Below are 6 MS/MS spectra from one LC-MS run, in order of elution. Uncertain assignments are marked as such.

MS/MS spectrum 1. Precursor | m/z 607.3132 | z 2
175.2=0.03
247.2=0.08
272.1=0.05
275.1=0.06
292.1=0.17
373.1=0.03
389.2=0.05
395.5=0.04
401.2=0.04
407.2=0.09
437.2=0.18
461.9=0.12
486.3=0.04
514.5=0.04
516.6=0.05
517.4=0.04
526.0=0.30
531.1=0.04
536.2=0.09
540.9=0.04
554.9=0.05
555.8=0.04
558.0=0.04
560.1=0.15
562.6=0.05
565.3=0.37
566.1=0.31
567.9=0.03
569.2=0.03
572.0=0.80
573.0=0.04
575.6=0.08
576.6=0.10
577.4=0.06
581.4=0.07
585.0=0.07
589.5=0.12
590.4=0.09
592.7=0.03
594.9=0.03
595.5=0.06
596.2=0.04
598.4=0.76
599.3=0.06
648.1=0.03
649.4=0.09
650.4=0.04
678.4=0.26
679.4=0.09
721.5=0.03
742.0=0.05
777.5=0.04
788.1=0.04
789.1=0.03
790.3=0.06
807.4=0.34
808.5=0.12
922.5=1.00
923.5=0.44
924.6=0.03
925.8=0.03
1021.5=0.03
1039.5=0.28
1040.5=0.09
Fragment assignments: 175.2 is y1; 272.1 is y2-H2O; 275.1 is b2-NH3; 292.1 is b2; 389.2 is b3-H2O; 407.2 is b3; 437.2 is y3; 461.9 is y7 2+; 526.0 is y8 2+; 536.2 is b4; 565.3 is y4; 598.4 is prec-H2O 2+; 649.4 is b5; 650.4 is b5 isotope; 678.4 is y5; 679.4 is y5 isotope; 777.5 is b6; 790.3 is y6-NH3; 807.4 is y6; 808.5 is y6 isotope; 922.5 is y7; 923.5 is y7 isotope; 1021.5 is b8-H2O; 1039.5 is b8; 1040.5 is b8 isotope
Suggested sequence: YKDEIKFDR, 99%
Modifications: none
Bond coverage: 7 of 8
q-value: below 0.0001
Protein's organism: Staphylococcus aureus
Residues whose order the peaks leave open: F7-D8

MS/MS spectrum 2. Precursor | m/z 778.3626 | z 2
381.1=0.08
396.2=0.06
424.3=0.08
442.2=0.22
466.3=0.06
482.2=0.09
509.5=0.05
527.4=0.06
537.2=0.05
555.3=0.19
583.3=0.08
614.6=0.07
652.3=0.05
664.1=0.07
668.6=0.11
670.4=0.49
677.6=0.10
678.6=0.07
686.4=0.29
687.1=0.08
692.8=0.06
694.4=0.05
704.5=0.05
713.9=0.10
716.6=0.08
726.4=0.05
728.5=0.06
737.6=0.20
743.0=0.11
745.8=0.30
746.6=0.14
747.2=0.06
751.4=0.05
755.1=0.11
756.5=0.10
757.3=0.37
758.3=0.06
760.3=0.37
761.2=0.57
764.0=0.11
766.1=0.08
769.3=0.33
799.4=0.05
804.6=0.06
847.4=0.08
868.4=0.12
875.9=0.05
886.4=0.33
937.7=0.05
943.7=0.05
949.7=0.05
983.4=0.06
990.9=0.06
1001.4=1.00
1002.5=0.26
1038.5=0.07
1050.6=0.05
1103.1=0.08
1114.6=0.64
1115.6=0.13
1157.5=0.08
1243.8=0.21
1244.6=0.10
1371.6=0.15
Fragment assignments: 381.1 is y3; 424.3 is b5-H2O; 442.2 is b5; 482.2 is y4; 527.4 is a6; 537.2 is b6-H2O; 555.3 is b6; 583.3 is y5; 670.4 is y6 or b7; 686.4 is y13 2+; 743.0 is y14 2+; 757.3 is y7; 758.3 is y7 isotope; 769.3 is prec-H2O 2+; 799.4 is b8; 868.4 is b9-H2O or y8-H2O; 886.4 is y8; 983.4 is y9-H2O; 1001.4 is y9; 1002.5 is y9 isotope; 1114.6 is y10; 1115.6 is y10 isotope; 1157.5 is b12-H2O; 1243.8 is y11; 1371.6 is y13
Suggested sequence: ALGAEIDESSTTSM[+15.9949]K, 99%
Modifications: oxidation on M14
Bond coverage: 10 of 14
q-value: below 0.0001
Protein's organism: Staphylococcus aureus
Residues whose order the peaks leave open: G3-A4, S13-K15

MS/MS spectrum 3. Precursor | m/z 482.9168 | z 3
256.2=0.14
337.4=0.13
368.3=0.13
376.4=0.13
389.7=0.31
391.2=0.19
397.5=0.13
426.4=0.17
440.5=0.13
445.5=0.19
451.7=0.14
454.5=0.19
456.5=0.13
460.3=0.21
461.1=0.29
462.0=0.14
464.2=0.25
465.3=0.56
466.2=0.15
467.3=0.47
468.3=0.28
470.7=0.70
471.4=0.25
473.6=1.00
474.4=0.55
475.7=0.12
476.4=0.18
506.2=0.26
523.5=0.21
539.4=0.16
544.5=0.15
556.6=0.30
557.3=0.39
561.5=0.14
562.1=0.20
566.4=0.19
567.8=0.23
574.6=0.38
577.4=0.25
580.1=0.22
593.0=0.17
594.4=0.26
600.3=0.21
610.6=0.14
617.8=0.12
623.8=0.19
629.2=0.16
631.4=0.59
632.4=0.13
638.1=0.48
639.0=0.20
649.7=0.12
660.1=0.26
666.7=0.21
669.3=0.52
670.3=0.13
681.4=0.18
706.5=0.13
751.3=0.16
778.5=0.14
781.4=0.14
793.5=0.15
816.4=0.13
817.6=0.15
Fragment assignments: 389.7 is y7 2+; 391.2 is a3; 506.2 is b4; 574.6 is y5; 631.4 is y6; 632.4 is y6 isotope; 669.3 is b5; 670.3 is b5 isotope; 778.5 is y7; 816.4 is b6
Suggested sequence: RDFSYFGELGKK, 90%
Modifications: none
Bond coverage: 4 of 11
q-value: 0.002
Protein's organism: Staphylococcus aureus
Residues whose order the peaks leave open: R1-S4, E8-K12

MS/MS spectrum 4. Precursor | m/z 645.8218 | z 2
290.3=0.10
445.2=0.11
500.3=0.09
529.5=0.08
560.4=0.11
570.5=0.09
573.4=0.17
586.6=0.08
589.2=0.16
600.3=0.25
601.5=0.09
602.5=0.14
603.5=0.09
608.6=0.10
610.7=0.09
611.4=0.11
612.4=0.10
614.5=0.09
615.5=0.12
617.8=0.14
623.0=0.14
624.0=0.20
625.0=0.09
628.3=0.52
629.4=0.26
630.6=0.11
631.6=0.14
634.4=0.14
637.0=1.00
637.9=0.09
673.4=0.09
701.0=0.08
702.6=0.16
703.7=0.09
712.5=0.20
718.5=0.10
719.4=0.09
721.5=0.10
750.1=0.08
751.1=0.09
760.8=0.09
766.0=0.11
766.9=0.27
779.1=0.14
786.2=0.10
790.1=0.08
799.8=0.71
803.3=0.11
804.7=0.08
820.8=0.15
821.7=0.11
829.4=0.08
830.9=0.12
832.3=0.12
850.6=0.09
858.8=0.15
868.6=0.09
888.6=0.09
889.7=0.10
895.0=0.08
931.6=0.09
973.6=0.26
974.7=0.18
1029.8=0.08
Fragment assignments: 500.3 is b5; 573.4 is y5; 637.0 is prec-H2O 2+; 718.5 is b7; 888.6 is y8
Suggested sequence: [-17.0265]-QGFSPAFTVEPK, 90%
Modifications: cyclisation to pyroglutamate on the N-terminus
Bond coverage: 3 of 11
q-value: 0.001
Protein's organism: Staphylococcus aureus
Residues whose order the peaks leave open: Q1-S4, A6-F7, T8-K12

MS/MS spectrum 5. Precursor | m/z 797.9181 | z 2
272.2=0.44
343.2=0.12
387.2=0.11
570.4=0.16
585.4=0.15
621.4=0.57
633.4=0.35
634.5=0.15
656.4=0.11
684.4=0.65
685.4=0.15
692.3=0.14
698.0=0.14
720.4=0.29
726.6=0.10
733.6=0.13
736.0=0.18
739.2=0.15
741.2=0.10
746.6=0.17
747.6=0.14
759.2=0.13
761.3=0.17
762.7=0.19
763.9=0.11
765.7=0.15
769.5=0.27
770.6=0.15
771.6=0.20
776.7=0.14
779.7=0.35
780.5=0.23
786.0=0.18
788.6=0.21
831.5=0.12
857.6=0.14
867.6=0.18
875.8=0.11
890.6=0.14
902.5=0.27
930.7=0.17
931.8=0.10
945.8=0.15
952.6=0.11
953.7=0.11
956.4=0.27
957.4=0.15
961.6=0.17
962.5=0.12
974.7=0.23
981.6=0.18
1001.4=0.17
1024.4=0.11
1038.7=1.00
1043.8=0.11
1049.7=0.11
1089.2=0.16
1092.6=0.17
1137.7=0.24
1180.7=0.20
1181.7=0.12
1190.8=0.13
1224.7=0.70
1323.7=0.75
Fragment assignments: 272.2 is y2; 387.2 is y3; 621.4 is y5; 698.0 is y13 2+; 720.4 is y6; 857.6 is b9-H2O; 867.6 is y7; 974.7 is b10; 981.6 is y8; 1038.7 is y9; 1137.7 is y10; 1180.7 is a12; 1190.8 is b12-H2O; 1224.7 is y11; 1323.7 is b13
Suggested sequence: SLGISVGNFVSFDPR, 99%
Modifications: none
Bond coverage: 10 of 14
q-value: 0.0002
Protein's organism: Staphylococcus aureus
Residues whose order the peaks leave open: S1-L2, G3-I4, S11-F12, P14-R15

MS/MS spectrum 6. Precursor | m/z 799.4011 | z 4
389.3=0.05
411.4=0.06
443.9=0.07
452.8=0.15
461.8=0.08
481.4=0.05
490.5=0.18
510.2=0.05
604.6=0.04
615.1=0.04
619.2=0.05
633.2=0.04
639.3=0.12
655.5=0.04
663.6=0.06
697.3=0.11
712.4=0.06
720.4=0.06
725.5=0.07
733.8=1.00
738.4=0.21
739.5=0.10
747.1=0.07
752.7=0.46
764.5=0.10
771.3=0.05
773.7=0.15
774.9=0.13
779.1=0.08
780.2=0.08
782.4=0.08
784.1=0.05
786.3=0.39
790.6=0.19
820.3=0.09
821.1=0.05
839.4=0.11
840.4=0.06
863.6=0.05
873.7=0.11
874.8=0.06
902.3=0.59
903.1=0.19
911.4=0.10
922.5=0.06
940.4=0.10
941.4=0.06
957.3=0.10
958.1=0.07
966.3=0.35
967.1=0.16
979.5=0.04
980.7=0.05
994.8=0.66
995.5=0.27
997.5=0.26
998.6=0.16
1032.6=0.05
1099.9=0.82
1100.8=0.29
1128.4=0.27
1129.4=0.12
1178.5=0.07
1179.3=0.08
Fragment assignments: 510.2 is b5; 639.3 is b6; 697.3 is b14 2+; 720.4 is b7-H2O; 725.5 is b15 2+; 733.8 is y22 3+; 738.4 is b7; 739.5 is b7 isotope; 752.7 is y23 3+; 764.5 is y15 2+; 786.3 is y24 3+; 839.4 is b8; 873.7 is y17 2+; 902.3 is y18 2+; 922.5 is b9-H2O; 940.4 is b9; 941.4 is b9 isotope; 966.3 is y19 2+; 979.5 is b10-H2O; 994.8 is y20 2+; 997.5 is b10; 998.6 is b10 isotope; 1099.9 is y22 2+; 1128.4 is y23 2+
Suggested sequence: HTDGVEVTTGPLGQGFAM[+15.9949]SVGLALAEDHLAGK, 45% or HTDGVEVTTGPLGQGFSMSVGLALAEDHLAGK, 45%
Different peptides fit this precursor.

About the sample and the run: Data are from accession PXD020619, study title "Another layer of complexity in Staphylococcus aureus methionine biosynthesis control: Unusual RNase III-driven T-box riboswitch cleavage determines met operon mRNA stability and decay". Material from Staphylococcus aureus subsp. aureus str. Newman was analysed. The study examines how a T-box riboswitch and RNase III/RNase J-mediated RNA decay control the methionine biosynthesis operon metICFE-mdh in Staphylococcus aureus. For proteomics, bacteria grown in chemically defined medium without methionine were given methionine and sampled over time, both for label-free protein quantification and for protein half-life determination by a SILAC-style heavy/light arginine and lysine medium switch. Sample conditions: strain: Newman; material: cells; medium: chemically defined medium without methionine; treatment: methionine addition after methionine deprivation; dose: 10 mM methionine; time: 60 min after methionine addition; method: Orbitrap Elite, label-free. Peptides were generated by digestion with trypsin. Peptide fragmentation: CID. The fragment scans are low resolution (about ±0.5 m/z).